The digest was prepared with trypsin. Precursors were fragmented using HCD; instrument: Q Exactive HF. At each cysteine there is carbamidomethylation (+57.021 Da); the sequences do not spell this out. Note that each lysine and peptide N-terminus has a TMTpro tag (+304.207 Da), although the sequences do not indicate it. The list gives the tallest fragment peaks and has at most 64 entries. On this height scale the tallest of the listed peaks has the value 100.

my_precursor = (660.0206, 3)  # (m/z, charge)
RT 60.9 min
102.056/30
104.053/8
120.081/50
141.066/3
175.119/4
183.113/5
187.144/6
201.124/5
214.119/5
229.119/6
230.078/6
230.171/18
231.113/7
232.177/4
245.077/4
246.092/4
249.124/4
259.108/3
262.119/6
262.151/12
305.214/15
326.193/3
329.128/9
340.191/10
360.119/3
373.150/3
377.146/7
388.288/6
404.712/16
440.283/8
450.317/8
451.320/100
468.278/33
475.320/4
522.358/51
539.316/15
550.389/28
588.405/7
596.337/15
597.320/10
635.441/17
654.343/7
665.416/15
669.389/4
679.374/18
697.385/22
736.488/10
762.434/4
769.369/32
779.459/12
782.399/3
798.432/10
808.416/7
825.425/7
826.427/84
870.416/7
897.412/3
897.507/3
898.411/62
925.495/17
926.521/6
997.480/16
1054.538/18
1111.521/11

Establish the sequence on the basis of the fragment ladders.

Converting the precursor at m/z 660.0206 (3+) to neutral mass gives 1977.040 Da.

y ladder, starting at 19.018 for water plus a proton, read from the C-terminus:
y1 451.320: +432.302 = K(+304.21)
y2 522.358: +71.038 = A
y3 635.441: +113.083 = L/I
y4 736.488: +101.047 = T
Difference between MH+ and the last y ion: 1241.56 = a gap (residues unknown)

b ladder (N-terminus first), start = proton (1.007):
b1 468.278: +467.271 = Y with the terminal +304.21
b2 597.320: +129.042 = E
b3 654.343: +57.023 = G
b4 769.369: +115.026 = D
b5 898.411: +129.042 = E
b6 997.480: +99.069 = V
b7 1111.521: +114.041 = N

The complement of y 736.488 lies 131.05 from b 1111.521: M

The spectrum is assigned to YEGDEVNMTLAK, calculated mass 1977.037 Da. Telling L from I takes more than these masses.

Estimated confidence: high
Annotation:
451.32  y1
898.41  b5
522.36  y2
468.28  b1
769.37  b4
102.06  Imm-E
635.44  y3
997.48  b6
596.34  y8-H2O++
305.21  whole tag
1111.52  b7
597.32  b2
736.49  y4
440.28  a1
104.05  Imm-M
870.42  a5
654.34  b3
229.12  internal EV
201.12  internal EV-CO
214.12  internal VN
245.08  internal DE
246.09  internal NM